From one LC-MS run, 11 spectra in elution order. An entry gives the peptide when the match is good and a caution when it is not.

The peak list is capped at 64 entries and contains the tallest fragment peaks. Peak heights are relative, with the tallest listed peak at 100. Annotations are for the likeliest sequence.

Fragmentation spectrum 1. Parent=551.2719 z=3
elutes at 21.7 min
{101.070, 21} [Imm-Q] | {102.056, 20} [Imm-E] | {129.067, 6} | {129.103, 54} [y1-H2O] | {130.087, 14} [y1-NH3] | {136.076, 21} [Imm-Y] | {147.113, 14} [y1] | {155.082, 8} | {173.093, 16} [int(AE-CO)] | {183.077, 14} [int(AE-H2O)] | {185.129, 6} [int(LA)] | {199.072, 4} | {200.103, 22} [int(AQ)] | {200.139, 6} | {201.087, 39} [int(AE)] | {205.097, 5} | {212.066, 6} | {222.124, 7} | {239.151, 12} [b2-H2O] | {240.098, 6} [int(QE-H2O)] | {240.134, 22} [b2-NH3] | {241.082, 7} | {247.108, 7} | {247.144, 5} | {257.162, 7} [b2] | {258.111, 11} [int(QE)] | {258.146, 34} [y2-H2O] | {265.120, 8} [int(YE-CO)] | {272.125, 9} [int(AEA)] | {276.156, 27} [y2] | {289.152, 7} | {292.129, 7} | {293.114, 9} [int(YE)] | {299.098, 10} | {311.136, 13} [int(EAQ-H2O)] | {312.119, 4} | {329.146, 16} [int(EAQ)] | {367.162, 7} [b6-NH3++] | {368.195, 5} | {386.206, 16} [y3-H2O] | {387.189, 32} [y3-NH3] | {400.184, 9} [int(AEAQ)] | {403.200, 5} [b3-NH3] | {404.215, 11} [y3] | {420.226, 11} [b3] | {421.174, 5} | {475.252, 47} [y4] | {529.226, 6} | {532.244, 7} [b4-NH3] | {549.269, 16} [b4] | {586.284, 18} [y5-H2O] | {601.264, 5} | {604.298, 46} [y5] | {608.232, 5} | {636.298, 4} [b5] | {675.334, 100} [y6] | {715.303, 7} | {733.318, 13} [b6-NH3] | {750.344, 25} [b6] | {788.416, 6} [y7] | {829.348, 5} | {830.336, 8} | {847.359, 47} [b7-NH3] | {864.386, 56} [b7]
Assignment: K[Methyl]NYESNNLAEAQEK 0.80 or other 0.20
Observed mass: 1650.794 Da

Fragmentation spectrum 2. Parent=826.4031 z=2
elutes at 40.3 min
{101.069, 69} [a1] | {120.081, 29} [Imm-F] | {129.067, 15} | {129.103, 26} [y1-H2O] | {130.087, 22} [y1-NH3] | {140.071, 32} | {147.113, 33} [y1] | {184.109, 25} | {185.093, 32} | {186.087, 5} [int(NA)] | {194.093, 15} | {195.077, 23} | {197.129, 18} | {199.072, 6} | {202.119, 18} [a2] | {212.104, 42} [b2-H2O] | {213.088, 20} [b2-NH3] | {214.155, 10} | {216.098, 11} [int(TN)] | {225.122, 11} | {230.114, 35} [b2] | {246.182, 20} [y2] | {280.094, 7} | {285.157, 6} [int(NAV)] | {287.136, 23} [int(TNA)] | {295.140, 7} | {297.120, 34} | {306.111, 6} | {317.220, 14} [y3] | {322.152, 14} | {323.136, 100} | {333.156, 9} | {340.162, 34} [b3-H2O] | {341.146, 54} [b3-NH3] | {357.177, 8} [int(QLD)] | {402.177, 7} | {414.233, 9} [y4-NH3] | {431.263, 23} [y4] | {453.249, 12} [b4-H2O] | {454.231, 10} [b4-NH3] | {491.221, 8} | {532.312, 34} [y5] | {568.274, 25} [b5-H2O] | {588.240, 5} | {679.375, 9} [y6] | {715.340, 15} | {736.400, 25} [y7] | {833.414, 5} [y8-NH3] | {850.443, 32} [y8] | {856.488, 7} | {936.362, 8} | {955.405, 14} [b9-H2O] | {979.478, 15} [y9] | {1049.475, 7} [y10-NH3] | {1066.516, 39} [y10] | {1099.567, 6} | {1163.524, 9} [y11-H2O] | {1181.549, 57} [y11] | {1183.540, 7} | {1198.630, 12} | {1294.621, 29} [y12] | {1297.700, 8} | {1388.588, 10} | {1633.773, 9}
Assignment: QTQLDSENGFTNAVK 0.75 or other 0.25
Observed mass: 1650.792 Da

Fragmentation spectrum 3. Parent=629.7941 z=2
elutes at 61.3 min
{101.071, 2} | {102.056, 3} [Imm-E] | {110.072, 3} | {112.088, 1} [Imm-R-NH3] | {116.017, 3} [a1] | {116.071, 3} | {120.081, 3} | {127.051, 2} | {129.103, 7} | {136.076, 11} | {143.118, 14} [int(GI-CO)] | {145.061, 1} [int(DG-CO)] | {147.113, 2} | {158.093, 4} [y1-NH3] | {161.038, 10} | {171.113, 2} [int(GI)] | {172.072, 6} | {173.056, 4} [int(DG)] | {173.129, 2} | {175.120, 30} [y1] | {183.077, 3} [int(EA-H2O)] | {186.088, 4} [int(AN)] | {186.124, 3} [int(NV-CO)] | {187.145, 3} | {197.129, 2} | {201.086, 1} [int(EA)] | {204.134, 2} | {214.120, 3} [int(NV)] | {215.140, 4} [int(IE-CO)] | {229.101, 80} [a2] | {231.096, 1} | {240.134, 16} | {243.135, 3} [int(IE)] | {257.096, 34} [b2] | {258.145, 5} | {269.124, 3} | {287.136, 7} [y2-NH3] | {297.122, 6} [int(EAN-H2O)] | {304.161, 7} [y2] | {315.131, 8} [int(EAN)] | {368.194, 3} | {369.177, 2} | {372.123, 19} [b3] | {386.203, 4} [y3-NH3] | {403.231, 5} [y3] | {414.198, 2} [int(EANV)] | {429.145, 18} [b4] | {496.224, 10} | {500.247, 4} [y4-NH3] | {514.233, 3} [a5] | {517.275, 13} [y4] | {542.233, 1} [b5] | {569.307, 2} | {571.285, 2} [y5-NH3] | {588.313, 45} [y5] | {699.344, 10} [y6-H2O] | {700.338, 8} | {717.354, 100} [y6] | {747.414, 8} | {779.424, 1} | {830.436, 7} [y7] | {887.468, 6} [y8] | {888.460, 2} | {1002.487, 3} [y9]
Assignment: C[Pyro-carbamidomethyl]IDGIEANVER 0.75 or other 0.25
Observed mass: 1257.574 Da

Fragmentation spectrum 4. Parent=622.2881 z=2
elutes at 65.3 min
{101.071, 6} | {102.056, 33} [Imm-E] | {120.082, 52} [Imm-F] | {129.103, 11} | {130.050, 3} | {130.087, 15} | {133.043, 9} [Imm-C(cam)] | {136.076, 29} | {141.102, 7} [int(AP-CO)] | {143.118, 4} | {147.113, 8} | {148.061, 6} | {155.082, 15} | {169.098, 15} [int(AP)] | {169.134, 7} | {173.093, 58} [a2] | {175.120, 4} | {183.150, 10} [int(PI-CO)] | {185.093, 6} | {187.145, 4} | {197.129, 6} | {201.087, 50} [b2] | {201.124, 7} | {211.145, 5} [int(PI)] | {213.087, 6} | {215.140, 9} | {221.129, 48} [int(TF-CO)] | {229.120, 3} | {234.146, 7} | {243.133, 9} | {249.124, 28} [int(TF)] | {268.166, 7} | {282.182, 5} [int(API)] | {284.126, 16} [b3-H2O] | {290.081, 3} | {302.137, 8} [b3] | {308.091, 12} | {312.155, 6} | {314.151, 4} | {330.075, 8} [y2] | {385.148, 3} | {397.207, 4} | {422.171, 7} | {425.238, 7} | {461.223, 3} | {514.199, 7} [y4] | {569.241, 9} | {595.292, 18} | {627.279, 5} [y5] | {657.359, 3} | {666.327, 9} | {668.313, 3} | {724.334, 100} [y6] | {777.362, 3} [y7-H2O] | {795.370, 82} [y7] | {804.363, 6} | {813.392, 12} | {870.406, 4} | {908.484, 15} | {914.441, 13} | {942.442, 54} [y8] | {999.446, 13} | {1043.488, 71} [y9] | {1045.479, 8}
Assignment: AETFAPIALC[Carbamidomethyl]E and a sodium ion in place of a proton (+21.982 Da), position not fixed by the fragments 0.90
Source protein: Triosephosphate isomerase (tpiA, A0AA87TG34); Observed mass: 1242.562 Da

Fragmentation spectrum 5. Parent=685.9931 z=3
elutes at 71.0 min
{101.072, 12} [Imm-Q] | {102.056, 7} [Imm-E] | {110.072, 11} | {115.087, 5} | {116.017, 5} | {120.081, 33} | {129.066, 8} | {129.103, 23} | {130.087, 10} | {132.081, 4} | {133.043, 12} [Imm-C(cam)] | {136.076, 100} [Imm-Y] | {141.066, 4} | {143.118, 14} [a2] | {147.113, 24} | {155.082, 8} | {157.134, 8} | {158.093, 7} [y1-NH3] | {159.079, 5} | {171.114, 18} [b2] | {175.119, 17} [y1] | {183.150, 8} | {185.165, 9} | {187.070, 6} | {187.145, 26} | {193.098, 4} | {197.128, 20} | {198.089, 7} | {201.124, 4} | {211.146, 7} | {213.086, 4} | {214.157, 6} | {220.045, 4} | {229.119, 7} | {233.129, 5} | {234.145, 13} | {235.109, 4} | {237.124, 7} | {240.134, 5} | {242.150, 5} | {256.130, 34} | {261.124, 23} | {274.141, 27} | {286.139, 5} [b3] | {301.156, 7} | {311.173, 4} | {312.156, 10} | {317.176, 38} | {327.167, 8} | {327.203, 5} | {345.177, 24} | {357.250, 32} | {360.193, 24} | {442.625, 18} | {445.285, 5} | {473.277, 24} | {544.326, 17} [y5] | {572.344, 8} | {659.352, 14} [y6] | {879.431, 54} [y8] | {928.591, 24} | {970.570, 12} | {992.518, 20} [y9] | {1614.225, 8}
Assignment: IGDEVEC[Carbamidomethyl]M[Oxidation]ILGYDIQAGR with an M+1 precursor 0.90
Calculated mass: 2053.9449 Da; Matched intensity: 32%; Source protein: Cytidylate kinase (cmk, A0AA87NSD3); Observed mass: 2054.957 Da (M+1 peak)

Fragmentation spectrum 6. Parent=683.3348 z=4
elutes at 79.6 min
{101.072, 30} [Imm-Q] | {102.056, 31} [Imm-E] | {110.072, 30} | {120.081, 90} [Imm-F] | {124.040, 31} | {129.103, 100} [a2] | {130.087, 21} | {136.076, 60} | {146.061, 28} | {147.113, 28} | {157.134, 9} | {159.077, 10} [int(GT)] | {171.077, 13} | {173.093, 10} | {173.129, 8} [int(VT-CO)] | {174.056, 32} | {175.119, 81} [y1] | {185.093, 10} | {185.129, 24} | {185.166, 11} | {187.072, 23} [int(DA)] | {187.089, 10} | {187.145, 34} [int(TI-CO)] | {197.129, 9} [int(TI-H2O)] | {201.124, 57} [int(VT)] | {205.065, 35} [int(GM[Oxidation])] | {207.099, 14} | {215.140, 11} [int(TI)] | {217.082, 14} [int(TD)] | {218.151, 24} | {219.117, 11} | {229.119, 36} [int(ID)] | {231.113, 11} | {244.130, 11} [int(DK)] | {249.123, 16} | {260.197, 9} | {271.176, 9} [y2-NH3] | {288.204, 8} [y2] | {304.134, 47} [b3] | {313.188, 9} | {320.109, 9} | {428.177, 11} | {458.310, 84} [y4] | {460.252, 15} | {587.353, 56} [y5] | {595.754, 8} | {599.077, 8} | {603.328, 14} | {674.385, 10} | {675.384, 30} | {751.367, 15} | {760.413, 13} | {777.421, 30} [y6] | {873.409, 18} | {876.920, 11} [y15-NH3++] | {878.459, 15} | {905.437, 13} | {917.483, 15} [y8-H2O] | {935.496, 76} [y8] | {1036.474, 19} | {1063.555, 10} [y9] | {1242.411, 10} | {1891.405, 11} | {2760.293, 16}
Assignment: VGM[Oxidation]VTDAGTIDDKSFNQGTW[Trp->Kynurenin]EGIIR 0.40 or other 0.60
Observed mass: 2729.310 Da

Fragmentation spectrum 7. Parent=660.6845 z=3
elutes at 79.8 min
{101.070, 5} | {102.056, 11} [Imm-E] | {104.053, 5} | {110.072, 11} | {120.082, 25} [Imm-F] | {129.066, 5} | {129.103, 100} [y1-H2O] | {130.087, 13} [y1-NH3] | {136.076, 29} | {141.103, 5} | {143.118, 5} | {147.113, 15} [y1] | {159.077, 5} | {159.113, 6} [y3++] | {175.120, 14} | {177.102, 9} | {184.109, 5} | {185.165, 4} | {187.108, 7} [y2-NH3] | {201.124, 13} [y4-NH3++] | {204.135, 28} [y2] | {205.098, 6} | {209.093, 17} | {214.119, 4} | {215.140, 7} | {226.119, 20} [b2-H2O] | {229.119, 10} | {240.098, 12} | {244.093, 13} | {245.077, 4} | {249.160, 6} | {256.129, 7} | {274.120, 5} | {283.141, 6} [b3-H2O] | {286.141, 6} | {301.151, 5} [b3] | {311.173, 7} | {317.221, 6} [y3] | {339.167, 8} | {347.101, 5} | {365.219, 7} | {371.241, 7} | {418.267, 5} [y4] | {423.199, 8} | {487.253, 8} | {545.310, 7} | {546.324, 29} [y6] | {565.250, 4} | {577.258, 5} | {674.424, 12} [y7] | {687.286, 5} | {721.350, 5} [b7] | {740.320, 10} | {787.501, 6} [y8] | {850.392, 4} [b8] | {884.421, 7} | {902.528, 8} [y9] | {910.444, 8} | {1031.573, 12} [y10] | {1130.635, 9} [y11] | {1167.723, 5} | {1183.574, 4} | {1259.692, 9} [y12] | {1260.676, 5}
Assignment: DKGFSSVEVEDLKGATLGK 0.75 or other 0.25
Observed mass: 1979.032 Da

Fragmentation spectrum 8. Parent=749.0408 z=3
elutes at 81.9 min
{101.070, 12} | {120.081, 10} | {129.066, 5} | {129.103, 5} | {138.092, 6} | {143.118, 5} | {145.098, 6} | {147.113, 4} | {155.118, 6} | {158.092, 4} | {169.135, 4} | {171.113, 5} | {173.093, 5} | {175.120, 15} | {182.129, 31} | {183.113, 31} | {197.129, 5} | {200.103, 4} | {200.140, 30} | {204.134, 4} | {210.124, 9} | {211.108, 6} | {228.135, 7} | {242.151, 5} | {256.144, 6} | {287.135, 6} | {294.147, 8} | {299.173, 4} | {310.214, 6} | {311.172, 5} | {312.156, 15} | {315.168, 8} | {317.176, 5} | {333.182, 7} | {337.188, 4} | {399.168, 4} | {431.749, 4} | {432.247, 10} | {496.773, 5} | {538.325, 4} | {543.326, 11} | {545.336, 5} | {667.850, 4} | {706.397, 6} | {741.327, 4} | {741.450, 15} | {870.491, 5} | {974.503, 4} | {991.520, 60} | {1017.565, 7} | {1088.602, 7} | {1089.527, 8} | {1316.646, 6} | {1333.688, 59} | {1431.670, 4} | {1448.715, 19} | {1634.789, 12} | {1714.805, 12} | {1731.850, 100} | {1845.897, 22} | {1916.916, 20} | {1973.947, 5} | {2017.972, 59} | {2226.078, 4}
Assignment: no peptide assigned
Observed mass: 2244.101 Da

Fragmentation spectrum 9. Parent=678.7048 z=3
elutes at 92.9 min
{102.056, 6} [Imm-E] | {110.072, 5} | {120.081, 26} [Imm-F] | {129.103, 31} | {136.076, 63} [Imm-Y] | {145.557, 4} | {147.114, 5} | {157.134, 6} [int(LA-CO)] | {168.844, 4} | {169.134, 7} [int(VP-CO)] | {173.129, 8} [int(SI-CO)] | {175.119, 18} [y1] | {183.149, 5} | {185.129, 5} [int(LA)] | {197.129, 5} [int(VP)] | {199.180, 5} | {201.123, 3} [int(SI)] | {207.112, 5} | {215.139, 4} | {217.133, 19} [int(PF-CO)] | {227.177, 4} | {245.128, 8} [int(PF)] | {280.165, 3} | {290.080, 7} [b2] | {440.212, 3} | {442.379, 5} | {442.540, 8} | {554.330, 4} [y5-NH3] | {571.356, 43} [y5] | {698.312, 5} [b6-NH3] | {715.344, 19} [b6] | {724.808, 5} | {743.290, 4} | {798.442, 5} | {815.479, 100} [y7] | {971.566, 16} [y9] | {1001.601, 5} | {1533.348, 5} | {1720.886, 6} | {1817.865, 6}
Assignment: C[Carbamidomethyl]ELQLAYAIGVPFPVSIR with an M+1 precursor 0.90
Calculated mass: 2032.0816 Da; Matched intensity: 75%; Source protein: S-adenosylmethionine synthase (metK, A0AA87NRU6); Observed mass: 2033.093 Da (M+1 peak)

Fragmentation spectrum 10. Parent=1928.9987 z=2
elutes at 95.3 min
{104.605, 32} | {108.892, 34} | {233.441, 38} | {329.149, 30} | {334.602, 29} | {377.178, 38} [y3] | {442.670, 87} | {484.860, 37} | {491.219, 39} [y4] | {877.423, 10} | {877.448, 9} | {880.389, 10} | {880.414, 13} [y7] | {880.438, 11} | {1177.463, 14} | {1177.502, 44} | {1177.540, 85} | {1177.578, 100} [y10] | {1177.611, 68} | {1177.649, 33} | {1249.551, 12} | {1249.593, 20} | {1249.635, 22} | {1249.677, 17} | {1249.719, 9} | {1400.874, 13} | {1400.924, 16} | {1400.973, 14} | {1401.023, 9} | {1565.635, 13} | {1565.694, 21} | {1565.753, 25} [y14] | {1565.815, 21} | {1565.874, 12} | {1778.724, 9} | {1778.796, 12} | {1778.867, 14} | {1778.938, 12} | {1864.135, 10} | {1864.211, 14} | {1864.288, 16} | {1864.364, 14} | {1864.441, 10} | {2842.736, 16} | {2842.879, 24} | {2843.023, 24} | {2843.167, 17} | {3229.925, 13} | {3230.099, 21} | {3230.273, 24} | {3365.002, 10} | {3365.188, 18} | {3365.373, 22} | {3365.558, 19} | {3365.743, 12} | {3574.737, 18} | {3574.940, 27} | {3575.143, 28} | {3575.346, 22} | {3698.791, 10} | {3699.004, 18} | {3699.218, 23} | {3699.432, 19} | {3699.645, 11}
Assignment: IYYTAVDNVGNLAPISVTSVIVDTTAPTVFIENSDR with an M+2 precursor 0.55 or other 0.45
Observed mass: 3855.983 Da (M+2 peak)

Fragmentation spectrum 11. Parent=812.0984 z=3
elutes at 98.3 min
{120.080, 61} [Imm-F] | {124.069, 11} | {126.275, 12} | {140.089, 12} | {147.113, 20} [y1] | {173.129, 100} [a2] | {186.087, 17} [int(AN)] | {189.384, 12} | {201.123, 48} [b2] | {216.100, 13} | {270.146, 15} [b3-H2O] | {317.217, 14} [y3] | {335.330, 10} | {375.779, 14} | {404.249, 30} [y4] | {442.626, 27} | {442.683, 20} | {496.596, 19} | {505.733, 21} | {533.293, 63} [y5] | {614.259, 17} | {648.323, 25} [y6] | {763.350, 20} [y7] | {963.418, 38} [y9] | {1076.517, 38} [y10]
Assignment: SISLFTQIIANAVIEADN[Deamidated]ESGLK 0.90
Calculated mass: 2433.2639 Da; Matched intensity: 72%; Source protein: Small ribosomal subunit protein uS2 (rpsB, A0AA87TEF1); Observed mass: 2433.273 Da

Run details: Sample details: organism: Treponema sp. T19; material: cell pellet. Enzymatic digestion was performed using trypsin. Instrument | Q Exactive.